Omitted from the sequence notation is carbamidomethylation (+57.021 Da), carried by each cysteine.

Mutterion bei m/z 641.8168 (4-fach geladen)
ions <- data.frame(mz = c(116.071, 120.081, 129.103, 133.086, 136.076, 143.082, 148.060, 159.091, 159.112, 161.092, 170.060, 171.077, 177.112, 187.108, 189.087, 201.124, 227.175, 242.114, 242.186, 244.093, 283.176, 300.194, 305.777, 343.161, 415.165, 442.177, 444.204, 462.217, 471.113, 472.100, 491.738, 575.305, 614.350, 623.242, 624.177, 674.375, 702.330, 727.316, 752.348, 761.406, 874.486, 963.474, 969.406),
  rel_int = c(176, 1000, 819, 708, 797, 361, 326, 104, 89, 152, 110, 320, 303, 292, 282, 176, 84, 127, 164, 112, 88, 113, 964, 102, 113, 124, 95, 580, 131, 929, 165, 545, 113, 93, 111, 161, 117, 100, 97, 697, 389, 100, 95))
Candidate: STAAM[Oxidation]STYTGIFTDQVLSVLKGEE (90%)
Modifications: oxidation on M5
Monoisotopic mass: 2563.2364 Da
Matched intensity: 56%
Backbone bonds with an ion: 7 of 23
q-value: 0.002
Organism: Homo sapiens
Neutral mass: 2563.238 Da
Order not shown by the fragments: S1-T2, A3-V16, K21-E23
Ion assignments:
m/z 148.060: y1
m/z 462.217: y4
m/z 575.305: y5
m/z 674.375: y6
m/z 761.406: y7
m/z 874.486: y8
m/z 189.087: b2
m/z 444.204: y4-H2O
m/z 171.077: b2-H2O
m/z 242.114: b3-H2O
m/z 969.406: b10-H2O
m/z 161.092: a2
m/z 143.082: internal AA
m/z 159.112: internal SV-CO
m/z 187.108: internal SV
m/z 201.124: internal LS
m/z 242.186: internal LK
m/z 244.093: internal DQ
m/z 300.194: internal VLS
m/z 343.161: internal DQV
m/z 120.081: imm(F)
m/z 136.076: imm(Y)

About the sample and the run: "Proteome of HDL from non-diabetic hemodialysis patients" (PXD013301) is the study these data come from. In terms of species, the sample is from Homo sapiens. Recorded for this sample: material: HDL from plasma; clinical group: hemodialysis, non-diabetic. The enzyme used for digestion was trypsin. Spectra were acquired on Q Exactive.